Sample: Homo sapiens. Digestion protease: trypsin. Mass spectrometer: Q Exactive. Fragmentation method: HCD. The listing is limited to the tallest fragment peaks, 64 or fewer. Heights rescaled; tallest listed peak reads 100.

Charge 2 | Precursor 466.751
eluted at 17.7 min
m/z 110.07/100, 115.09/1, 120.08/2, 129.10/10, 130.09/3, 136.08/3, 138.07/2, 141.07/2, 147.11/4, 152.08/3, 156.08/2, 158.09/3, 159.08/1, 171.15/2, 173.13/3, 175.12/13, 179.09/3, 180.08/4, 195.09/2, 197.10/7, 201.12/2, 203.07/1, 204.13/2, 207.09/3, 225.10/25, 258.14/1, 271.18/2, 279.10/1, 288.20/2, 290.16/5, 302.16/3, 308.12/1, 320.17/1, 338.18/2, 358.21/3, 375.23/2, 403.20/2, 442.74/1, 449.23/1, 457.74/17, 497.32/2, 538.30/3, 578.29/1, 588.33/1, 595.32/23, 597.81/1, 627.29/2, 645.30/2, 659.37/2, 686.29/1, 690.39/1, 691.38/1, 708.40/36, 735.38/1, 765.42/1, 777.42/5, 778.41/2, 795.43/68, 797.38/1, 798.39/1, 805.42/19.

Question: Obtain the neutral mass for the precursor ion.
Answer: 931.487 Da, i.e. (m/z − 1.00728) × 2.

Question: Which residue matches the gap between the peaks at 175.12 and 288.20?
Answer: Gap 113.08: leucine or isoleucine (L/I), residue mass 113.08.

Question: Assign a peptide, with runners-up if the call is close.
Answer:
1. HSIGYSIR, probability 99%

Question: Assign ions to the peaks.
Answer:
mz,ion
110.07,imm(H)
795.43,y7
708.40,y6
225.10,b2
595.32,y5
457.74,p-18^2+
175.12,y1
197.10,a2
777.42,y7-18
173.13,internal SI-28
136.08,imm(Y)
358.21,y3-17
207.09,b2-18
158.09,y1-17
538.30,y4
271.18,y2-17
288.20,y2
201.12,internal SI
778.41,y7-17
627.29,b6-18
338.18,b3
375.23,y3
645.30,b6
578.29,y5-17
690.39,y6-18
308.12,internal GYS
320.17,b3-18
258.14,internal SIG
691.38,y6-17

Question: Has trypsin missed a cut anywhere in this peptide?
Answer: Zero missed sites.

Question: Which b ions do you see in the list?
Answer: b2, b3 and b6.

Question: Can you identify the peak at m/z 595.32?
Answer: m/z 595.32 = y5; the last 5 residues (GYSIR), charge 1+.